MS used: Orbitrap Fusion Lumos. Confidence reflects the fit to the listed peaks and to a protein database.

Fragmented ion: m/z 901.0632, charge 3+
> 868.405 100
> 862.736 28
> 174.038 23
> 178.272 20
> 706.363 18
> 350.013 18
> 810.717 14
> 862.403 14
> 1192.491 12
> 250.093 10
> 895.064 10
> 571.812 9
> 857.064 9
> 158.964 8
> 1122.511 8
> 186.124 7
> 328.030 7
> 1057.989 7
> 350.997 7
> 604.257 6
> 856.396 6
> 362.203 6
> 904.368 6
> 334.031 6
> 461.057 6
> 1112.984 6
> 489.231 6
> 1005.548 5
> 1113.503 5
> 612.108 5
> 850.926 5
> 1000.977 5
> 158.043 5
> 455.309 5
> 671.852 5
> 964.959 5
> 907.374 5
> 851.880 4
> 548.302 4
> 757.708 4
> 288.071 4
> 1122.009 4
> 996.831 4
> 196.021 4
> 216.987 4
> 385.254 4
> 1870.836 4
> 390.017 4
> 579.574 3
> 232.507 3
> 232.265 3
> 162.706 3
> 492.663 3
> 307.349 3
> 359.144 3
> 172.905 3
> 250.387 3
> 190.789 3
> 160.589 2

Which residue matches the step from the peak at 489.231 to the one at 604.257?
Taking the difference yields 115.026, in agreement with aspartate (D), residue mass 115.027.

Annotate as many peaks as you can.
{"362.203": "y3 +SQK", "548.302": "y5 +SV", "1005.548": "y9", "571.812": "y10++ +H", "671.852": "y12++ +AE", "489.231": "b5", "604.257": "b6 +D", "904.368": "b9 +AND", "1192.491": "b11 +C(cam)K", "706.363": "y13-H3PO4++", "964.959": "y17-H3PO4++", "1057.989": "y19-H3PO4++", "1122.511": "y20-H3PO4++", "868.405": "precursor-H3PO4+++", "895.064": "precursor-H2O+++", "186.124": "internal GK"}

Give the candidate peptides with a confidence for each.
1) SSGKEDANDC(cam)KS(ph)AEHSKEISVSQK [98%]

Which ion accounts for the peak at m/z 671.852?
The peak at m/z 671.852 comes from y12++, that is, the last 12 residues (AEHSKEISVSQK), charge 2+.

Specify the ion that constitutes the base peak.
The ion observed at m/z 868.405 is precursor-H3PO4+++. It represents the whole peptide after loss of phosphoric acid.